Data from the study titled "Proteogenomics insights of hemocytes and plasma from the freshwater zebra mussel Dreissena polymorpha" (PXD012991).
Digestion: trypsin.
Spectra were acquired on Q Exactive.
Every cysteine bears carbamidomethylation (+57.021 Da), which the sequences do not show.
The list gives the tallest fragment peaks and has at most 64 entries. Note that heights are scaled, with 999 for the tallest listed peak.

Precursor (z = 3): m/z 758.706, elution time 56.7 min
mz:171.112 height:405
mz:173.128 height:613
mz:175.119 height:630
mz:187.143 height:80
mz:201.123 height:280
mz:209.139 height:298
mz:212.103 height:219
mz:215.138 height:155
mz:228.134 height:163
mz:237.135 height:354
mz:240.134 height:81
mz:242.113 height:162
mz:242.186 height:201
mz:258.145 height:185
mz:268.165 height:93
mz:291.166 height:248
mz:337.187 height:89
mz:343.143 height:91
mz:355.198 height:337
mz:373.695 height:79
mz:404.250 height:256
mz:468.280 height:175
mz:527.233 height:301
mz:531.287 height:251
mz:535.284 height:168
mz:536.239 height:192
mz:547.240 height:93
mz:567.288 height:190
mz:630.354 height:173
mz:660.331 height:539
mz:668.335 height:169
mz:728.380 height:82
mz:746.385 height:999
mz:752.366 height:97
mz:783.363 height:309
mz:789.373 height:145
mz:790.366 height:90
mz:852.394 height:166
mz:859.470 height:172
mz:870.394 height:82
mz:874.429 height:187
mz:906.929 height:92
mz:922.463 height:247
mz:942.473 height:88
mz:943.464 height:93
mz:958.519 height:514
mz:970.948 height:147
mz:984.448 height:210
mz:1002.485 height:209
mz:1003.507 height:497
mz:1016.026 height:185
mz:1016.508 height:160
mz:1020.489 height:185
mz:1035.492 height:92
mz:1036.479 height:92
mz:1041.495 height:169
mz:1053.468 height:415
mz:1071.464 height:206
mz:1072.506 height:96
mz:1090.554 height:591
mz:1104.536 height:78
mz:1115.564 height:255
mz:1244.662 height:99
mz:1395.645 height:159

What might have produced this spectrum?
1. HVTGTATDSNSLSGSLPNMLGSK | 0.99

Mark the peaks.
[(746.385, "y(7)"), (173.128, "internal VT-CO"), (1090.554, "y(11)"), (1053.468, "b(11)-H2O"), (237.135, "b(2)"), (355.198, "internal GSLP"), (783.363, "b(8)"), (527.233, "b(11)-H2O++"), (209.139, "a(2)"), (201.123, "internal VT"), (404.250, "y(4)"), (291.166, "y(3)"), (212.103, "internal PN"), (1071.464, "b(11)"), (536.239, "b(11)++"), (567.288, "b(6)"), (258.145, "internal VTG"), (859.470, "y(8)"), (668.335, "b(7)"), (535.284, "y(5)"), (343.143, "internal PNM"), (870.394, "b(9)"), (728.380, "y(7)-H2O"), (240.134, "internal VTG-H2O"), (373.695, "y(7)++")]
Likely co-fragmented peptide: AVVQYREEETM(ox)YVEALGDR, 3+, precursor 758.70. Ions: b(2) 171.112, y(1) 175.119, y(5) 531.287, y(6) 660.331, y(8) 922.463, b(9) 1104.536